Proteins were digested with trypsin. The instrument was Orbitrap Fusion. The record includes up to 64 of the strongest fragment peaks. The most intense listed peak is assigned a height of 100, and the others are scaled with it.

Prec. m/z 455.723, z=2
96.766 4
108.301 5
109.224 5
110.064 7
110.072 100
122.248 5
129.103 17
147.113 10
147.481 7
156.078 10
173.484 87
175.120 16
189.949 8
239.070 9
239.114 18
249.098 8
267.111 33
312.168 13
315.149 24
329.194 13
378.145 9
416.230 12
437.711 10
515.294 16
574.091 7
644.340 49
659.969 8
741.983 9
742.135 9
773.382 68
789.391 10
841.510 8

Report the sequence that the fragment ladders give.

The neutral mass calculated from the precursor m/z 455.723 and charge 2+ is 909.431 Da.

Beginning at water plus a proton (19.018), read the y ions from the C-terminus:
y1 175.120: +156.102 = R
y3 329.194: +154.074 = a gap that fits G + P (order open)
y4 416.230: +87.036 = S
y5 515.294: +99.064 = V
y6 644.340: +129.046 = E
y7 773.382: +129.042 = E
From the final y ion to the full peptide (MH+): 137.06 = H

Result: HEEVS[154.074]R, incomplete where a mass is shown.

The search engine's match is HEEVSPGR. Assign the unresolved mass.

PG accounts for the 154.074 gap (calc. 154.074).
Its calculated mass is 909.430 Da, and the precursor gives 909.431.

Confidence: 0.99
Fragment assignments: 110.07 is immonium H | 175.12 is y1 | 239.11 is a2 | 249.10 is b2-H2O | 267.11 is b2 | 312.17 is y3-NH3 | 329.19 is y3 | 378.15 is b3-H2O | 416.23 is y4 | 515.29 is y5 | 644.34 is y6 | 773.38 is y7